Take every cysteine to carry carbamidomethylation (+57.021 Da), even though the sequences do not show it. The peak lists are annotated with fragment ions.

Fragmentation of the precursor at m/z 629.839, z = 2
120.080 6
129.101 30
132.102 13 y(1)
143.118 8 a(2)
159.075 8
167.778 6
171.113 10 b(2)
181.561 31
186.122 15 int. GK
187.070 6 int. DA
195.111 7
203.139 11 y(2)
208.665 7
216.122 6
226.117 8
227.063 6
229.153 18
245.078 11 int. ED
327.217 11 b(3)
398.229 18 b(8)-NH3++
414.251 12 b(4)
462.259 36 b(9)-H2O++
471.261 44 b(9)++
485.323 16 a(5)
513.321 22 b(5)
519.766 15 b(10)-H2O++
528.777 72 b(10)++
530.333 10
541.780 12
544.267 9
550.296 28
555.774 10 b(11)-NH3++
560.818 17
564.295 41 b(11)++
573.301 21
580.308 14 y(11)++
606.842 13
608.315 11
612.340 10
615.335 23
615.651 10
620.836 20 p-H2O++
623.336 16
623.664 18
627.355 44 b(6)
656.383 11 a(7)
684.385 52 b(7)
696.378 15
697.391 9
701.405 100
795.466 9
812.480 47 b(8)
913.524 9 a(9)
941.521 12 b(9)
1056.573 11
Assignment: VARSVNGKEDAI [high, 99%]
Intensity explained: 55%
Bond coverage: 11 of 11
Source protein: Lactotransferrin (LTF, P02788)
Position in protein: 275-286
Species: Homo sapiens
Precursor neutral mass: 1257.663 Da
Residues whose order the peaks leave open: none

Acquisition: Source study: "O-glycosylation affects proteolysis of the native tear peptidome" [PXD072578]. Taxon: Homo sapiens. The sample: material: tear fluid; extract: endogenous peptides (10 kDa filtrate). Proteolytic digestion was not part of the sample preparation. Mass spectrometer: Orbitrap Eclipse. Fragmentation method: HCD.